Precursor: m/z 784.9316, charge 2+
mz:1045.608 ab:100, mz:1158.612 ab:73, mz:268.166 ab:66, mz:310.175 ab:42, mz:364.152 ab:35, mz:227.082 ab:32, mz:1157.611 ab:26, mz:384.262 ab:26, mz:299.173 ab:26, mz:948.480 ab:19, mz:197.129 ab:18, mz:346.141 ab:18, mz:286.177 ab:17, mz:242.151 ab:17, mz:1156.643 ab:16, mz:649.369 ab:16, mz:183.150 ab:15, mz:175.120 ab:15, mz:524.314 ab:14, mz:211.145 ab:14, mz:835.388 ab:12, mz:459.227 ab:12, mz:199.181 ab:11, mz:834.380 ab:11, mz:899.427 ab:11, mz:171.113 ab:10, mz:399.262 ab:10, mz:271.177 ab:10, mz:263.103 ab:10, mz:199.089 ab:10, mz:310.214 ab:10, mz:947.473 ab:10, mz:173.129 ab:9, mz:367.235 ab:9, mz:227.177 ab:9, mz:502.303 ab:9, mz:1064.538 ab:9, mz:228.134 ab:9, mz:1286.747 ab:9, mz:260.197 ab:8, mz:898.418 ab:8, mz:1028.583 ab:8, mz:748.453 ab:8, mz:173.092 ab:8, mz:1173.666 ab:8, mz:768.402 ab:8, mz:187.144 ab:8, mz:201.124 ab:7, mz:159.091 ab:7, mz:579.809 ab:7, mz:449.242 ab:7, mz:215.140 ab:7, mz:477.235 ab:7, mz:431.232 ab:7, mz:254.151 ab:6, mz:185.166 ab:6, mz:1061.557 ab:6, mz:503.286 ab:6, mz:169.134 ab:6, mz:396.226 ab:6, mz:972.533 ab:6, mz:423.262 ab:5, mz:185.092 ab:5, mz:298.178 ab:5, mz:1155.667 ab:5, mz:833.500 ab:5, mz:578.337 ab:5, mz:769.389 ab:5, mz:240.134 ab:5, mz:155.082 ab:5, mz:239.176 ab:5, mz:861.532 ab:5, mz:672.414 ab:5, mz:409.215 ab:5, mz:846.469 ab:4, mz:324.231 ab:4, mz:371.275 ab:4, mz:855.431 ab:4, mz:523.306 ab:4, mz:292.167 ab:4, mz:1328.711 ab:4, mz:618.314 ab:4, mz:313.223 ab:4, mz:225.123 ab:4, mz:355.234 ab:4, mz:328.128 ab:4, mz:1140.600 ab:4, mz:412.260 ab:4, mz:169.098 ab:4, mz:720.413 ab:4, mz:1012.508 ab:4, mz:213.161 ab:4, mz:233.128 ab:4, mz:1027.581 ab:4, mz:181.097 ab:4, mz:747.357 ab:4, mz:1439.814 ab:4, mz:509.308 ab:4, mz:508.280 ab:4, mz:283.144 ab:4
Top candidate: AGLGLPLLSEDQDLK
Chance of being right: 90%
Calculated monoisotopic mass: 1567.8457 Da; Mass error: +1.9 ppm; Bond coverage: 10 of 14; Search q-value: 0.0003; Species: Bombyx mori; Neutral mass: 1567.849 Da; Order not shown by the fragments: A1-L3, Q12-D13, L14-K15
Annotated peaks: y2 +LK 260.197; y4 +QD 503.286; y5 +D 618.314; y6 +E 747.357; y7 +S 834.380; y8 +L 947.473; y10 +PL 1157.611; b3 +AGL 242.151; b4 +G 299.173; b5 +L 412.260; b6 +P 509.308; y10-NH3 1140.600; a4 271.177; a5 384.262

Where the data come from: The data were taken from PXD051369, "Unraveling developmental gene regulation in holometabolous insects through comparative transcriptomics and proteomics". Organism: Bombyx mori. Conditions of this sample: material: whole animal; time: pupa, day 3 post-pupation; stage: pupa. Proteins were cut into peptides with trypsin. Spectra were recorded on Orbitrap Exploris 480 using HCD fragmentation.